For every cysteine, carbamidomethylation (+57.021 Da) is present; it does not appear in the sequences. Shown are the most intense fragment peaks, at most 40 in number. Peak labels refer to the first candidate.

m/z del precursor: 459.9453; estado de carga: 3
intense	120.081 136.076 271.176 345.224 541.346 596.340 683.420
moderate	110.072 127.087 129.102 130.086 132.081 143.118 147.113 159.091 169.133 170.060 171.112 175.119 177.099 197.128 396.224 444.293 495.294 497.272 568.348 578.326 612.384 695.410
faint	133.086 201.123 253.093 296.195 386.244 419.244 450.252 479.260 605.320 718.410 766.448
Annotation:
175.119 → y_1
345.224 → y_3
444.293 → y_4
541.346 → y_5
271.176 → y_5 2+
612.384 → y_6
683.420 → y_7
497.272 → b_5
596.340 → b_6
695.410 → b_7
766.448 → b_8
479.260 → b_5-H2O
578.326 → b_6-H2O
171.112 → a_2
568.348 → a_6
169.133 → internal-PV-CO
197.128 → internal-PV
296.195 → internal-PVV
396.224 → internal-PLGQ
495.294 → internal-PLGQV
Matches:
  TPLGQVVAAPVVAR (confidence 99%)
Mods: none
Error: +0.1 ppm
Share of listed intensity explained: 61%
Bond coverage: 8 of 13
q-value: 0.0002
Protein: Uncharacterized protein (GEV33_006682, A0A8J6HK45)
Protein positions: 109-122
Observed mass: 1376.814 Da

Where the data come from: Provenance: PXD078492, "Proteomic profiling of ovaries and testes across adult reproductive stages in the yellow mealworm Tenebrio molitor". The sample comes from Tenebrio molitor. Sample conditions: material: ovary; time: 1 days post-eclosion. Cleaved with trypsin. Fragment spectra were generated by HCD and measured on Q Exactive HF.